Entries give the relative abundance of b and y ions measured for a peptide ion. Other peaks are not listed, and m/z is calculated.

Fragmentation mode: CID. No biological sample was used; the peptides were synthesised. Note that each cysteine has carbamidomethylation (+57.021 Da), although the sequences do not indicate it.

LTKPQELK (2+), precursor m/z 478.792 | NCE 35
[147.113, 4] y1
[215.139, 7] b2
[260.197, 26] y2
[343.234, 4] b3
[371.727, 53] y6 2+
[389.239, 2] y3
[405.740, 1] b7 2+
[422.250, 28] y7 2+
[440.287, 2] b4
[517.298, 1] y4
[568.345, 2] b5
[614.351, 100] y5
[697.388, 28] b6
[742.446, 31] y6
[810.472, 10] b7
[843.493, 5] y7

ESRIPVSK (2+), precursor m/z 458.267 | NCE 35
[147.113, 12] y1
[215.637, 1] y4 2+
[217.082, 3] b2
[234.145, 27] y2
[243.637, 5] b4 2+
[333.213, 2] y3
[350.229, 4] y6 2+
[373.183, 20] b3
[385.214, 5] b7 2+
[393.745, 100] y7 2+
[430.266, 35] y4
[486.267, 12] b4
[543.350, 5] y5
[583.320, 1] b5
[682.388, 49] b6
[699.451, 3] y6
[769.420, 30] b7
[786.483, 4] y7

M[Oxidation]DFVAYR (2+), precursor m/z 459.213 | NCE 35
[175.119, 20] y1
[254.648, 1] y4 2+
[263.070, 36] b2
[328.182, 5] y5 2+
[338.182, 26] y2
[385.695, 2] y6 2+
[409.219, 100] y3
[410.138, 85] b3
[508.288, 80] y4
[509.206, 45] b4
[580.244, 10] b5
[655.356, 52] y5
[743.307, 6] b6
[770.383, 8] y6

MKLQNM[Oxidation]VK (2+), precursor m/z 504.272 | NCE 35
[147.113, 7] y1
[246.181, 10] y2
[260.143, 24] b2
[308.168, 5] b5 2+
[373.227, 24] b3
[374.705, 2] y6 2+
[381.685, 7] b6 2+
[393.217, 5] y3
[431.220, 5] b7 2+
[438.752, 32] y7 2+
[615.328, 2] b5
[635.318, 29] y5
[748.402, 100] y6
[762.364, 12] b6
[861.432, 49] b7
[876.497, 7] y7

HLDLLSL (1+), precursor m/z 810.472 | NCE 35
[251.150, 3] b2
[366.177, 9] b3
[479.261, 32] b4
[560.329, 2] y5
[592.345, 100] b5
[673.413, 2] y6
[679.377, 50] b6

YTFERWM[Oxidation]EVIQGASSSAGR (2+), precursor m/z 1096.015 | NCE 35
[390.210, 5] y4
[477.242, 7] y5
[564.274, 14] y6
[629.782, 5] b9 2+
[635.311, 5] y7
[654.814, 5] y13 2+
[692.332, 21] y8
[697.330, 19] b5
[750.353, 5] b11 2+
[778.864, 5] b12 2+
[820.391, 29] y9
[825.904, 55] y15 2+
[857.898, 5] b14 2+
[883.410, 10] b6
[890.426, 7] y16 2+
[901.414, 2] b15 2+
[933.475, 29] y10
[963.960, 2] y17 2+
[980.449, 5] b17 2+
[1014.484, 12] y18 2+
[1030.445, 7] b7
[1032.543, 100] y11
[1159.488, 24] b8
[1161.586, 19] y12
[1258.556, 7] b9
[1308.621, 14] y13
[1371.640, 10] b10
[1494.701, 7] y14
[1499.699, 12] b11
[1556.720, 2] b12
[1627.757, 5] b13
[1650.802, 2] y15
[1714.789, 2] b14

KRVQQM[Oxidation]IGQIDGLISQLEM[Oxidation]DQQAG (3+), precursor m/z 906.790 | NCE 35
[384.272, 1] b3
[394.216, 2] b6 2+
[450.758, 10] b7 2+
[479.269, 4] b8 2+
[512.330, 5] b4
[518.221, 2] y5
[543.298, 15] b9 2+
[599.840, 16] b10 2+
[640.389, 5] b5
[657.353, 31] b11 2+
[665.256, 4] y6
[685.864, 4] b12 2+
[742.406, 41] b13 2+
[787.424, 6] b6
[794.299, 10] y7
[798.948, 100] b14 2+
[842.464, 14] b15 2+
[957.530, 2] b8
[963.035, 26] b17 2+
[1027.557, 22] b18 2+
[1035.441, 4] y9
[1085.588, 3] b9
[1101.074, 16] b19 2+
[1122.473, 29] y10
[1158.588, 22] b20 2+
[1198.672, 2] b10
[1222.617, 31] b21 2+
[1235.557, 9] y11
[1286.646, 14] b22 2+
[1295.634, 2] y23 2+
[1313.699, 2] b11
[1405.663, 7] y13
[1520.690, 5] y14
[1633.774, 3] y15
[1818.854, 3] y17

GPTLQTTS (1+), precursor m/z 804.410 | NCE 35
[256.129, 3] b3
[308.145, 3] y3
[369.213, 9] b4
[436.204, 31] y4
[497.272, 69] b5
[549.288, 16] y5
[598.320, 67] b6
[650.336, 2] y6
[699.367, 100] b7

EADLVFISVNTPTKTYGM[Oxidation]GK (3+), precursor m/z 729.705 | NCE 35
[316.114, 1] b3
[429.198, 2] b4
[499.752, 4] y9 2+
[528.266, 5] b5
[550.276, 2] y10 2+
[607.298, 2] y11 2+
[656.832, 4] y12 2+
[675.335, 2] b6
[700.348, 40] y13 2+
[756.890, 24] y14 2+
[758.406, 7] b14 2+
[788.419, 2] b7
[830.424, 100] y15 2+
[875.451, 1] b8
[879.958, 25] y16 2+
[936.500, 3] y17 2+
[994.014, 7] y18 2+